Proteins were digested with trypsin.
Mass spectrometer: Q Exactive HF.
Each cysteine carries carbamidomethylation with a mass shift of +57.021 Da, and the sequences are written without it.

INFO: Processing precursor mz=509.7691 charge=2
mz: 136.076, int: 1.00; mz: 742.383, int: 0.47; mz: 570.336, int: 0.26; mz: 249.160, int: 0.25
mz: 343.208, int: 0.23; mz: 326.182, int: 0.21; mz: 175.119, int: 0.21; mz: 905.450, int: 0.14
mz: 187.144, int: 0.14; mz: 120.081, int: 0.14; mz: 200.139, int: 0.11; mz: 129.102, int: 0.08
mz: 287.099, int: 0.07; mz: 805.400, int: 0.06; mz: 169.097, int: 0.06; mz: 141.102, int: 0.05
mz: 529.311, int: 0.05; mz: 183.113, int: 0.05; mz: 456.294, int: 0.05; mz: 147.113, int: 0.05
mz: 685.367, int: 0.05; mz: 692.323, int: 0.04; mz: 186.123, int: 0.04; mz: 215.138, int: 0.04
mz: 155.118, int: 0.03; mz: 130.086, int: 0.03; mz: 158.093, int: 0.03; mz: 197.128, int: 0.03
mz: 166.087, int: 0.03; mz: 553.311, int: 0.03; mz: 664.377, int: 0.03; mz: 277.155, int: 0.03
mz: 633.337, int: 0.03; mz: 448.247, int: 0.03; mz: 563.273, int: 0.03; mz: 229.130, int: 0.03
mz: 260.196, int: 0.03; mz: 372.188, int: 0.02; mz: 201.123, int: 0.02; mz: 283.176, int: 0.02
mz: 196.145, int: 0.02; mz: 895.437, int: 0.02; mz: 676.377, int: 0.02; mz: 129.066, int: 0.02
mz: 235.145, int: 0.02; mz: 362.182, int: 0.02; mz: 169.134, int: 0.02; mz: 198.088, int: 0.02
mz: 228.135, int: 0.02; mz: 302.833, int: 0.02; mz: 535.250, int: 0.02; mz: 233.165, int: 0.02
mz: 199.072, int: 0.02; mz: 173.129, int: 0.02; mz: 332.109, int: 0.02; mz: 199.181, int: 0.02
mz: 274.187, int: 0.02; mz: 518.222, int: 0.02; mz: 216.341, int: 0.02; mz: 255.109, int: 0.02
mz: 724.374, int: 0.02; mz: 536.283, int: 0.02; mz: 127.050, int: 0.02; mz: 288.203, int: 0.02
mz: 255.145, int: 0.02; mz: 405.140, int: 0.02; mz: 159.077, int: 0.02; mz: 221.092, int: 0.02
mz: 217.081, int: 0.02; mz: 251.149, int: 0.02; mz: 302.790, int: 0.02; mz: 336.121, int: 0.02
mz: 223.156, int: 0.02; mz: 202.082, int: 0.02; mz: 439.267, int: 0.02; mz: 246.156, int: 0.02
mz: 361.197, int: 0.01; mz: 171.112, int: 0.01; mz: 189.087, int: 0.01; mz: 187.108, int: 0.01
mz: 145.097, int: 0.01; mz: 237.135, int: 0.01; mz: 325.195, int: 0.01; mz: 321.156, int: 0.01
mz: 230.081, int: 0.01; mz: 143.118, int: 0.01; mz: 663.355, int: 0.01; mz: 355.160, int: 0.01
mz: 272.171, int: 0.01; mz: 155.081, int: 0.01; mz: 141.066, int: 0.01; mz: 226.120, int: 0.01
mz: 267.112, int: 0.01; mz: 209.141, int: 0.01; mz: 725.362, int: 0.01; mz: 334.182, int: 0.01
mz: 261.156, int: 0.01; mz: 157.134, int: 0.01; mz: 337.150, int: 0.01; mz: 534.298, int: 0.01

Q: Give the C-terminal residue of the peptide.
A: R = arginine.

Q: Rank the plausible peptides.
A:
1) LYGDNIPAR - 99%

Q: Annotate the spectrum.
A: Y immonium 136.076, y7 742.383, y5 570.336, a2 249.160, y3 343.208, y3-NH3 326.182, y1 175.119, y8 905.450, internal NI-CO 200.139, internal GDN 287.099, internal PA 169.097, internal PA-CO 141.102, y4 456.294, y6 685.367, y1-NH3 158.093, y5-NH3 553.311, b2 277.155, y2-NH3 229.130, internal NI 228.135, y7-H2O 724.374, internal YG 221.092, internal YGD 336.121, y4-NH3 439.267, y2 246.156, y3-H2O 325.195, y7-NH3 725.362

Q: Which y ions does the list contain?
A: y1, y2, y3, y4, y5, y6, y7 and y8.

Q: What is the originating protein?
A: DNA ligase (ligA, B4EZR2, Proteus mirabilis), residues 160 to 168.

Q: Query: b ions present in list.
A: b2.

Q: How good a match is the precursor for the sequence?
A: Computed m/z 509.7694, giving -0.7 ppm error.